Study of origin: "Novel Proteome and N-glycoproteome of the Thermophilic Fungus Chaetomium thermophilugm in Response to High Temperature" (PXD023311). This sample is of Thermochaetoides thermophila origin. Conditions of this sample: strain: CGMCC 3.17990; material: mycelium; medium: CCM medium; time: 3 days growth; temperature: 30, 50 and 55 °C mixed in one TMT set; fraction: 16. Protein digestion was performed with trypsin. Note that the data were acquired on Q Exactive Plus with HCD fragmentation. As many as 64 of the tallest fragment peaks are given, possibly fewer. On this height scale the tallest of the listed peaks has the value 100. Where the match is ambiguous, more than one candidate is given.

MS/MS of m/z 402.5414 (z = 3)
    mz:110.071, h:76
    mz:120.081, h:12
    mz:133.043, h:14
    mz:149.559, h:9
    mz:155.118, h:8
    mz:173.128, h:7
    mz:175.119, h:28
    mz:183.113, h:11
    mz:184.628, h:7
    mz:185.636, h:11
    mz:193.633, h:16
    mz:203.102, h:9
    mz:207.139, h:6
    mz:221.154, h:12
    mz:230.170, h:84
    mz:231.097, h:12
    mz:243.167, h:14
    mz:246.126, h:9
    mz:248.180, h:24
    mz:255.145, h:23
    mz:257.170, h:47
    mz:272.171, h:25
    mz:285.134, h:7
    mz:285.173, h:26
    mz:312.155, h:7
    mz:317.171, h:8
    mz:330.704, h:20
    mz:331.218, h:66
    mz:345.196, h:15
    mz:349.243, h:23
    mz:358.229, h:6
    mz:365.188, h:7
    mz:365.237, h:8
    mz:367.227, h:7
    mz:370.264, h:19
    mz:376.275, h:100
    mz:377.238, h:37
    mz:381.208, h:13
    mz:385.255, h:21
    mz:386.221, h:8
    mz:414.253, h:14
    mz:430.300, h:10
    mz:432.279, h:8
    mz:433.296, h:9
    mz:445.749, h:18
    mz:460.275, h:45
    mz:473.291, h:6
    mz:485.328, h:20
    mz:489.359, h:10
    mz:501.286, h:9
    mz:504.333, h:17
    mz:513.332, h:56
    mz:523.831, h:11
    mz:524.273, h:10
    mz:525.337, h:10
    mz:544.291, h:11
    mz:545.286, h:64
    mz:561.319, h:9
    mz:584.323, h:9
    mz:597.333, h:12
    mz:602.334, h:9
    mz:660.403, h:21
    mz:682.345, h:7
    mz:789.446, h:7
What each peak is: {"175.119": "y1 +R", "272.171": "y2 +P", "385.255": "y3 +L", "545.286": "y4 +C(cam)", "682.345": "y5 +H", "377.238": "b1 +(tmt)-F", "524.273": "b2 +M(ox)", "255.145": "y2-NH3", "460.275": "b2-CH4SO", "597.333": "b3-CH4SO", "349.243": "a1", "381.208": "parent-CH4SO(3+)", "110.071": "Imm-H", "120.081": "Imm-F", "133.043": "Imm-C(cam)", "230.170": "tag ion"}
Peptide: (tmt)-FM(ox)HC(cam)LPR (0.99)
Modifications: a TMT 6/10/11-plex tag on the N-terminus, oxidation on M2 and carbamidomethylation on C4
Molecular formula: C50[13C]4H85N14[15N]O12S2
Calculated monoisotopic mass: 1204.6048 Da
Precursor mass error: -2.0 ppm
Bond coverage: 6 of 6
Taxon: Chaetomium thermophilum
Neutral mass: 1204.602 Da
Order not shown by the fragments: none